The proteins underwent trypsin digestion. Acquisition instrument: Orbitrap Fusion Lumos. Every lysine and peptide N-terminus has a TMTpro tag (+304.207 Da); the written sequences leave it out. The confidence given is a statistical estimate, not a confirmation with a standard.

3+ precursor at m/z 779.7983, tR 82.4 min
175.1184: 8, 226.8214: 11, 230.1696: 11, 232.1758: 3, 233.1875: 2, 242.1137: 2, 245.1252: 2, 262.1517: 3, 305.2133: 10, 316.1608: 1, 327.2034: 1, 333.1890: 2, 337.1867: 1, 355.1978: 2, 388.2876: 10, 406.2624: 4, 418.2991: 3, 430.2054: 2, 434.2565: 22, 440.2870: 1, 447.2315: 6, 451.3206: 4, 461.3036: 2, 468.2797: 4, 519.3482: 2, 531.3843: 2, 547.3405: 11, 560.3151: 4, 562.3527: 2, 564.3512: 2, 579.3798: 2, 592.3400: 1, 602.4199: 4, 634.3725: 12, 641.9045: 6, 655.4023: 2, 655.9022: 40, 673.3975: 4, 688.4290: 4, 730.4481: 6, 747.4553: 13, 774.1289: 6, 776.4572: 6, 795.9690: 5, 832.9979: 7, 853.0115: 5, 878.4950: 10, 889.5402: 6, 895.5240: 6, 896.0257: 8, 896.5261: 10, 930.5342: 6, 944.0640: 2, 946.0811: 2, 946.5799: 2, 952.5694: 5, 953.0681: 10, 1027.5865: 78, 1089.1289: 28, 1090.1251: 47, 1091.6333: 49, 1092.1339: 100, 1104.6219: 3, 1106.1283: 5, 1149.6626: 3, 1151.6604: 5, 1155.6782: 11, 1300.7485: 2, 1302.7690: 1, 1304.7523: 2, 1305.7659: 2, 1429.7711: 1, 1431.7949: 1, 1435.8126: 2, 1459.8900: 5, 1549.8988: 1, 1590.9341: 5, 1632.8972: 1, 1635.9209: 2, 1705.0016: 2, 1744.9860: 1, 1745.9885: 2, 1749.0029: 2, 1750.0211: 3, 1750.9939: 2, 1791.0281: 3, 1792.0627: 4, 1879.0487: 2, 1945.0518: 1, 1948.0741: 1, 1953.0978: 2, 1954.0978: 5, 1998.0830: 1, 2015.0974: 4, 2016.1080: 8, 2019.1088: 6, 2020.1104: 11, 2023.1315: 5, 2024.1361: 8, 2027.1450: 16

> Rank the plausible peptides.
EISLMKPGSLLINASR - 99%

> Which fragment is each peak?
{"y1+": 175.1184, "int. PGS": 242.1137, "y2-NH3+": 245.1252, "y2+": 262.1517, "cleaved tag": 305.2133, "y3-NH3+": 316.1608, "y3+": 333.1890, "int. PGSL": 355.1978, "a1+": 406.2624, "y4-NH3+": 430.2054, "b1+": 434.2565, "y4+": 447.2315, "int. PGSLL": 468.2797, "a2+": 519.3482, "b2+": 547.3405, "y5+": 560.3151, "b3+": 634.3725, "b6++": 655.9022, "y6+": 673.3975, "y11++": 730.4481, "b4+": 747.4553, "precursor-NH3+++": 774.1289, "b9++": 776.4572, "y12++": 795.9690, "b10++": 832.9979, "b5+": 878.4950, "b11++": 889.5402, "y14++": 896.0257, "y14++ iso1": 896.5261, "y9+": 930.5342, "y15-NH3++": 944.0640, "b12++": 946.0811, "b12++ iso1": 946.5799, "y15++": 952.5694, "y15++ iso1": 953.0681, "y10+": 1027.5865, "y11+": 1459.8900, "y12+": 1590.9341}

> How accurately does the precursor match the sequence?
Against the calculated m/z of 779.7988, the error is -0.7 ppm.

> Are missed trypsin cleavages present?
None were missed.

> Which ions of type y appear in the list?
y1, y2, y3, y4, y5, y6, y9, y10, y11, y12, y14 and y15.